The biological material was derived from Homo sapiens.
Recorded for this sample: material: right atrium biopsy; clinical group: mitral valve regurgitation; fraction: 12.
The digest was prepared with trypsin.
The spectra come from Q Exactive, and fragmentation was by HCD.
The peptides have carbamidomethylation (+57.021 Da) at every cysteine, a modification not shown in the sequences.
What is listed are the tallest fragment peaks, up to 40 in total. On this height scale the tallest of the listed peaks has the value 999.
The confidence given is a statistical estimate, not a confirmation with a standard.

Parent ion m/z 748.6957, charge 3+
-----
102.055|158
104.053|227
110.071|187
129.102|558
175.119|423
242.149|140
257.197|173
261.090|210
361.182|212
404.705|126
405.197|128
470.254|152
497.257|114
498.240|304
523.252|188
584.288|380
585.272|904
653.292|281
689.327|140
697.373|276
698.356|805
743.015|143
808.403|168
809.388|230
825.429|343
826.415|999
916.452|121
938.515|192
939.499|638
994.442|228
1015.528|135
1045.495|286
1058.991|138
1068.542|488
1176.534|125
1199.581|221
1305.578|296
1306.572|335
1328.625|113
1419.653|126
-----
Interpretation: KKMEGDLNEMEIQLSHAN[+0.9840]R (firm, 98%)
Chemical formula: C92H154N28O33S2; Calculated mass: 2243.0675 Da; Cleavages seen: 12 of 18
Labelled peaks:
y1: 175.119
y3: 361.182
y4: 498.240
y5: 585.272
y6: 698.356
y7: 826.415
y8: 939.499
y8^2: 470.254
y9: 1068.542
y10: 1199.581
y11: 1328.625
y17^2: 994.442
b2: 257.197
b2^2: 129.102
b6: 689.327
b8: 916.452
b9: 1045.495
b9^2: 523.252
b10: 1176.534
b11: 1305.578
b11^2: 653.292
y7-H2O: 808.403
y7-NH3: 809.388
y7-H2O^2: 404.705
y7-NH3^2: 405.197
p-NH3^3: 743.015
int. IQ: 242.149
int. ME: 261.090
immonium E: 102.055
immonium M: 104.053
immonium H: 110.071
b11 iso1: 1306.572